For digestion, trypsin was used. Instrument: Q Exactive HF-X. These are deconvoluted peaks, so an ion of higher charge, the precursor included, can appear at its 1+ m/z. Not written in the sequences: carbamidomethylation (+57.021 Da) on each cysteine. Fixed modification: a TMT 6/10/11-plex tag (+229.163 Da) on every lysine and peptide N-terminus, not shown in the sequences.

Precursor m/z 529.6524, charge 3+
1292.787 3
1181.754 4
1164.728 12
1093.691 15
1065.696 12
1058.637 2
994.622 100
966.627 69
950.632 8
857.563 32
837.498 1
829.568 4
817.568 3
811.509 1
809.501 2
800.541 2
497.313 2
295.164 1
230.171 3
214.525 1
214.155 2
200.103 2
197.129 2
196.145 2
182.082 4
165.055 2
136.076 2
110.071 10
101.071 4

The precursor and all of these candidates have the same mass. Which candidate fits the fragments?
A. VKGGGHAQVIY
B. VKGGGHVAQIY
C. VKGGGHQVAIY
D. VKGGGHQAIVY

Choice B (VKGGGHVAQIY).

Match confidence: 0.99
Annotated peaks:
* 182.082 = y1
* 295.164 = y2
* 800.541 = b4
* 857.563 = b5
* 994.622 = b6
* 1093.691 = b7
* 1164.728 = b8
* 1292.787 = b9
* 829.568 = a5
* 966.627 = a6
* 1065.696 = a7
* 200.103 = internal-AQ
* 101.071 = imm Q
* 110.071 = imm H
* 136.076 = imm Y
* 230.171 = whole tag